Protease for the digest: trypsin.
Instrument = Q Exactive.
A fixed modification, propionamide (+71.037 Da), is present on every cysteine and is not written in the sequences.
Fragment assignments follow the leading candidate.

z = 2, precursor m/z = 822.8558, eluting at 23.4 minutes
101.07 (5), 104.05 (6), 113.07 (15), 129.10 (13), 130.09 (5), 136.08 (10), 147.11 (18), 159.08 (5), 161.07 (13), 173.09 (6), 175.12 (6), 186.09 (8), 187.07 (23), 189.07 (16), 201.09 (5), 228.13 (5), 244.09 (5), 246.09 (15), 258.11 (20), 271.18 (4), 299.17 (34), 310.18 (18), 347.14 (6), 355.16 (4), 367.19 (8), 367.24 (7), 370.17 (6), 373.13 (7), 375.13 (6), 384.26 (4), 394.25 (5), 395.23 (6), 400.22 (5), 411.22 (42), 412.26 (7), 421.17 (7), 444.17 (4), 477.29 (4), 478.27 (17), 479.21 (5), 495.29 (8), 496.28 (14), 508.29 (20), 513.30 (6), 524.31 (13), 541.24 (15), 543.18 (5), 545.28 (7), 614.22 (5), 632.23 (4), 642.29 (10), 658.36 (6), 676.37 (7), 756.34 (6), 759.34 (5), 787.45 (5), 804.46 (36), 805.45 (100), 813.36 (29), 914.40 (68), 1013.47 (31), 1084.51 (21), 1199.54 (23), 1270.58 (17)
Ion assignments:
mz,ion
104.05,immonium M
129.10,y1-H2O
130.09,y1-NH3
136.08,immonium Y
147.11,y1
161.07,a2
189.07,b2
246.09,b3
258.11,GEA internal
310.18,y2
347.14,a4
373.13,GEAD internal
375.13,b4
541.24,y4
614.22,b7-H2O
642.29,y5
756.34,y6
813.36,y7
914.40,y8
1013.47,y9
1084.51,y10
1199.54,y11
1270.58,y12
Matches: {"GMGEADAVTGNTCGYK": "99%"}
Mods: only the fixed ones; Elemental formula: C66H105N19O26S2; Monoisotopic mass: 1643.6920 Da; Share of listed intensity explained: 44%; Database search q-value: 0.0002; Observed mass: 1643.697 Da; Order taken from the database: G1-M2, C13-G14